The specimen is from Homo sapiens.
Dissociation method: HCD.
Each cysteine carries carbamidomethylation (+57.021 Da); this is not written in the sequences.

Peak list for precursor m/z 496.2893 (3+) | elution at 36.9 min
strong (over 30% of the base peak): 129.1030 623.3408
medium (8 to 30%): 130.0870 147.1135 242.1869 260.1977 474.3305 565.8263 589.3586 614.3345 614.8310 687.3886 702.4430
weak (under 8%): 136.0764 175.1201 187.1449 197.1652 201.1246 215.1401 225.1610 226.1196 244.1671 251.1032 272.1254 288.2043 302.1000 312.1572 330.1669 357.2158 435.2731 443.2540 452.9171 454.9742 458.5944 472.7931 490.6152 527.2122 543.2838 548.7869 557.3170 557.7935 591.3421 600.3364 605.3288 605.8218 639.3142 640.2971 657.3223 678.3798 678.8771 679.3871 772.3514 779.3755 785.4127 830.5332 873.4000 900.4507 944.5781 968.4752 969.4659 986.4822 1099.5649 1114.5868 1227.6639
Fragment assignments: y1 +K = 147.1135 | y2 +I = 260.1977 | y3(2+) +L = 187.1449 | y4 +T = 474.3305 | y5 +D = 589.3586 | y6 +L = 702.4430 | y7 +K = 830.5332 | y8 +N = 944.5781 | y8(2+) = 472.7931 | y10(2+) +GE = 565.8263 | y11(2+) +D = 623.3408 | y12(2+) +K = 687.3886 | y12(3+) = 458.5944 | b2 +LK = 242.1869 | b3 +D = 357.2158 | b5 +GE = 543.2838 | b6 +N = 657.3223 | b7 +K = 785.4127 | b10 +LDT = 1114.5868 | b10(2+) = 557.7935 | b11 +L = 1227.6639 | b11(2+) = 614.3345 | y1-H2O = 129.1030 | y1-NH3 = 130.0870 | y10-NH3(2+) = 557.3170 | y11-NH3(2+) = 614.8310 | y12-H2O(2+) = 678.3798 | y12-NH3(2+) = 678.8771 | b2-NH3 = 225.1610 | b6-H2O = 639.3142 | b6-NH3 = 640.2971 | b10-H2O(2+) = 548.7869 | b11-H2O(2+) = 605.3288 | b11-NH3(2+) = 605.8218 | p-NH3(3+) = 490.6152 | internal-TL = 215.1401 | internal-DGE = 302.1000 | internal-LDT-H2O = 312.1572 | internal-LDT = 330.1669 | internal-LDTL = 443.2540
Candidate: LKDGENKLDTLIK
Conf.: firm, 99%
Modifications: none | Elemental formula: C65H115N17O22 | Mass error: +3.9 ppm | Cleavages seen: 11 of 12 | Protein match: Ankyrin repeat and MYND domain-containing protein 2 (ANKMY2, Q8IV38) | Protein positions: 236-248 | Residues whose order the peaks leave open: G4-E5